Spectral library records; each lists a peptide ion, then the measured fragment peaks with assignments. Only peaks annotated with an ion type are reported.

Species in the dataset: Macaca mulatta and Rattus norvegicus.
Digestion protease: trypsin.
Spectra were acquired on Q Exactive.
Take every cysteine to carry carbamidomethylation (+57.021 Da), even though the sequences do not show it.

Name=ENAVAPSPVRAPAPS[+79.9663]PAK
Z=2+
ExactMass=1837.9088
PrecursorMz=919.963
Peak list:
129.102;42(y1-H2O) 130.086;4(y1-NH3) 141.102;3(int. AP-CO) 147.112;10(y1) 169.097;4(int. AP) 200.139;14(y2-H2O)
201.123;13(y2-NH3) 218.149;4(y2) 226.081;10(b2-H2O) 244.092;21(b2) 285.154;6(int. NAV) 297.118;30(b3-H2O)
297.190;3(y3-H2O) 315.129;59(b3) 315.202;30(y3) 356.193;5(int. NAVA) 396.187;18(b4-H2O) 414.197;24(b4)
457.237;6(a5) 467.223;6(b5-H2O) 468.211;6(b5-NH3) 481.276;40(y5-H3PO4) 485.234;11(b5) 536.817;4(y11-H3PO4++)
579.250;15(y5) 628.857;29(y13-H3PO4++) 649.365;7(y7-H3PO4) 664.377;18(y14-H3PO4++) 669.336;3(y13-NH3++) 677.846;12(y13++)
713.365;10(y14++) 747.340;7(y7) 749.436;5(y16-H3PO4++) 798.414;3(y16++) 870.970;100(prec-H3PO4++) 876.499;3(y9-H3PO4)
910.955;19(prec-H2O++) 1021.532;4(b10) 1064.576;3(a11) 1072.621;10(y11-H3PO4) 1092.579;8(b11) 1159.650;5(y12-H3PO4)
1170.601;6(y11) 1232.677;14(a13) 1242.656;9(b13-H2O) 1256.707;89(y13-H3PO4) 1260.669;41(b13) 1327.752;31(y14-H3PO4)
1336.667;6(y13-H2O) 1354.685;30(y13) 1425.730;13(y14) 1426.739;28(b15-H3PO4)
Estimated confidence: high

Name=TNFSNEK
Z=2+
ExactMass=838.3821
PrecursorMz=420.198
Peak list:
74.061;100(a1) 84.045;22(Imm-E-H2O) 84.081;62(Imm-K-NH3) 87.056;8(Imm-N) 129.102;47(y1-H2O) 147.113;9(y1)
216.098;41(b2) 390.199;10(y3) 477.230;21(y4) 624.296;37(y5) 738.333;8(y6)
Estimated confidence: high

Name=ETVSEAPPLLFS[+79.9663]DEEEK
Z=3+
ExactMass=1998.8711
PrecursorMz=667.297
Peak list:
141.101;5(int. AP-CO) 147.112;20(y1) 159.112;4(int. VS-CO) 169.097;5(int. AP) 173.128;5(int. TV-CO) 183.149;12(int. PL-CO)
187.107;4(int. VS) 189.086;4(int. SE-CO) 195.112;5(int. PP) 199.071;17(int. SE-H2O) 201.122;4(int. TV) 203.102;5(y3++)
211.143;12(int. PL) 213.086;25(b2-H2O) 217.081;17(int. SE) 231.097;10(b2) 258.144;13(y2-H2O) 266.149;5(int. APP)
276.155;14(y2) 288.119;19(int. SEA) 308.195;29(int. PPL) 312.154;14(b3-H2O) 324.226;3(int. PLL) 387.187;10(y3-H2O)
399.187;5(b4-H2O) 405.196;4(y3) 421.278;17(int. PPLL) 433.181;3(y7-H3PO4++) 516.231;3(y4-H2O) 528.230;5(b5-H2O)
534.240;13(y4) 594.793;3(y10-H3PO4++) 599.261;26(b6-H2O) 617.275;24(b6) 643.315;36(y11-H3PO4++) 649.263;13(y5)
692.306;16(y11++) 696.317;10(b7-H2O) 718.286;35(y6-H3PO4) 816.261;13(y6) 865.353;100(y7-H3PO4) 906.456;5(b9-H2O)
924.460;9(b9) 963.321;4(y7) 978.437;48(y8-H3PO4) 1037.542;3(b10) 1076.411;9(y8) 1091.524;12(y9-H3PO4)
1188.569;24(y10-H3PO4)
Estimated confidence: high